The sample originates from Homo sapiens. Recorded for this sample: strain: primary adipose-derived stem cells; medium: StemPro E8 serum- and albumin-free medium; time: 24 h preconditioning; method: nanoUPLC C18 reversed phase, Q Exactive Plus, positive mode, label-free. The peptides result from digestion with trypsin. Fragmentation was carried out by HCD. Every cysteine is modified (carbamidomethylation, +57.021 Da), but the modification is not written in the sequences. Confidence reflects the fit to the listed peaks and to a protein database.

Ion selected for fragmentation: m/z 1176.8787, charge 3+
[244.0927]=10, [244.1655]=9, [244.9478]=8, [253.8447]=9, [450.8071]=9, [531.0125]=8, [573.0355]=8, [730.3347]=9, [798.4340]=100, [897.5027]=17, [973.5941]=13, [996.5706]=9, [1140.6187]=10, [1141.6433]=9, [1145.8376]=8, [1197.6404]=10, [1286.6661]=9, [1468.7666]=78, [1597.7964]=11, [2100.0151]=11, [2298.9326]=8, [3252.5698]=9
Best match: SENENQEQIEESKEQQEPSSGGSVVPTVQEPK with an M+1 precursor (0.85); or none of these (0.15)
Mods: none
Elemental formula: C144H231N41O62
Theoretical neutral mass: 3526.6183 Da
Share of listed intensity explained: 68%
Bond coverage: 8 of 31
Protein match: Protein disulfide-isomerase TMX3 (TMX3, Q96JJ7)
Neutral mass: 3527.614 Da (M+1 peak)
Peak assignments: 244.0927 -> int(EN), 244.1655 -> y2, 798.4340 -> y7, 897.5027 -> y8, 996.5706 -> y9, 1140.6187 -> y11, 1197.6404 -> y12, 1468.7666 -> y15, 1597.7964 -> y16